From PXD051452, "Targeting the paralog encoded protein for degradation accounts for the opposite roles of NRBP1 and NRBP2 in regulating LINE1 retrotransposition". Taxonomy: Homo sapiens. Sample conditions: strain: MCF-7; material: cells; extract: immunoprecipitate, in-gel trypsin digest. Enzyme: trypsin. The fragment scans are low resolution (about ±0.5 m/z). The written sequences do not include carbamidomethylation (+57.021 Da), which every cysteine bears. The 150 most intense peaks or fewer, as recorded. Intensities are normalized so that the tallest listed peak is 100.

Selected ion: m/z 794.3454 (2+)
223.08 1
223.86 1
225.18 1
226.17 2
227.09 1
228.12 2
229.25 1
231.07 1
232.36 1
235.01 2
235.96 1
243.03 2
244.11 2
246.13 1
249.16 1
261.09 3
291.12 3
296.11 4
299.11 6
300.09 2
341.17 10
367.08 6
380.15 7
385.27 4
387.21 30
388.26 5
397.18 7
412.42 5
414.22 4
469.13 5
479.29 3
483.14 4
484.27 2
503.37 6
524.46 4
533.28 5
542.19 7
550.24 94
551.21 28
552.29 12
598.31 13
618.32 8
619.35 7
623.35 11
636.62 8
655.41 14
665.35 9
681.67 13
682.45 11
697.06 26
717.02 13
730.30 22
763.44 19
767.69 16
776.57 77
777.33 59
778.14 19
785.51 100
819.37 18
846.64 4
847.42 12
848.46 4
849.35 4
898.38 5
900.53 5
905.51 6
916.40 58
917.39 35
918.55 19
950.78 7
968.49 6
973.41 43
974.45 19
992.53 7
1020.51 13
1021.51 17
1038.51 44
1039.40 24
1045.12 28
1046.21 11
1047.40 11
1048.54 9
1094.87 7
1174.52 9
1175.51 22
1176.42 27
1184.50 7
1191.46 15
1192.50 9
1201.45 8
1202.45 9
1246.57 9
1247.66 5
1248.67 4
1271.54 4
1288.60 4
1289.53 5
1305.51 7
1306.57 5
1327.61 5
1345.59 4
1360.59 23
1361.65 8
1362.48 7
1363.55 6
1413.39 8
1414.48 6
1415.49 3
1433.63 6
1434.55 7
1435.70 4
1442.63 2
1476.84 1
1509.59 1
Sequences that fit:
1. GPAGNW[+31.9898]GPPGDYPDR	very likely
Theoretical neutral mass: 1586.6750 Da | Error: +0.8 ppm | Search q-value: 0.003 | Measured neutral mass: 1586.676 Da | Order taken from the database: G1-P2, A3-G4, P9-G10, P13-R15
Matched peaks: 387.21: y3, 550.24: y4, 665.35: y5, 819.37: y7, 916.40: y8, 973.41: y9, 1191.46: y10, 1305.51: y11, 1433.63: y13, 397.18: b5, 1038.51: b11, 1201.45: b12, 533.28: y4-NH3, 898.38: y8-H2O, 1174.52: y10-NH3, 1288.60: y11-NH3, 1345.59: y12-NH3, 380.15: b5-NH3, 598.31: b6-NH3, 849.35: b9-NH3, 905.51: b10-H2O, 1184.50: b12-NH3, 785.51: parent-H2O^2, 388.26: y3 M+1, 551.21: y4 M+1, 917.39: y8 M+1, 974.45: y9 M+1, 1039.40: b11 M+1, 1192.50: y10 M+1, 1306.57: y11 M+1, 1434.55: y13 M+1